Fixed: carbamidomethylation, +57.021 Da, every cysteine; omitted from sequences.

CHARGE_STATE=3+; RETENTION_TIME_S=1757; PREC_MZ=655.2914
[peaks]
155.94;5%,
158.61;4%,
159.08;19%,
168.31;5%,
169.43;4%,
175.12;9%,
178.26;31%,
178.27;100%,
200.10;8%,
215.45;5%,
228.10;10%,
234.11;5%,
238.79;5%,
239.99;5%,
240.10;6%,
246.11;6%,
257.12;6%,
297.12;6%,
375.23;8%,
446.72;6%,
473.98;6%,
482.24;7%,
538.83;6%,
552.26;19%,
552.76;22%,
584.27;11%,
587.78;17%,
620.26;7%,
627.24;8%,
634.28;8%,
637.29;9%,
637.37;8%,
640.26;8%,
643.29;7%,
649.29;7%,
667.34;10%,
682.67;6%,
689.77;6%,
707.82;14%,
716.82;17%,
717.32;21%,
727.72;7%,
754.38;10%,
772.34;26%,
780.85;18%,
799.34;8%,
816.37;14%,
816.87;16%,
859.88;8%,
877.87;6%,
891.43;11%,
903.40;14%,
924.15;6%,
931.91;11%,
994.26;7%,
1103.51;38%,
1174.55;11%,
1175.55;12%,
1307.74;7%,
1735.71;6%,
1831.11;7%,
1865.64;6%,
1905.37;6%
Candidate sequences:
  TGSSAQEEAPDHSYESLR (prob. 99%)
Mods: none; Theoretical neutral mass: 1962.8555 Da; Intensity explained: 53%; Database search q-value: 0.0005; Protein: Delta(3,5)-Delta(2,4)-dienoyl-CoA isomerase, mitochondrial (HNRNPL, A0A2I3LKI9); Location: 243-260; Neutral mass: 1962.852 Da
Interpreted peaks: 175.12: y1+ | 375.23: y3+ | 667.34: y5+ | 754.38: y6+ | 891.43: y7+ | 1103.51: y9+ | 552.26: y9++ | 1174.55: y10+ | 587.78: y10++ | 716.82: y12++ | 780.85: y13++ | 816.37: y14++ | 859.88: y15++ | 903.40: y16++ | 931.91: y17++ | 159.08: b2+ | 246.11: b3+ | 643.29: y11-H2O++ | 707.82: y12-H2O++ | 772.34: y13-NH3++ | 228.10: b3-H2O+ | 640.26: b13-H2O++ | 649.29: precursor-H2O+++ | 200.10: internal-AQ | 552.76: y9++ M+1 | 717.32: y12++ M+1 | 816.87: y14++ M+1 | 1175.55: y10+ M+1

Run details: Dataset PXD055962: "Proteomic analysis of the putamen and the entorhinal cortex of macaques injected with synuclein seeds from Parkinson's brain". Cleavage enzyme: trypsin. Mass spectrometer Orbitrap Fusion Lumos, fragmentation HCD.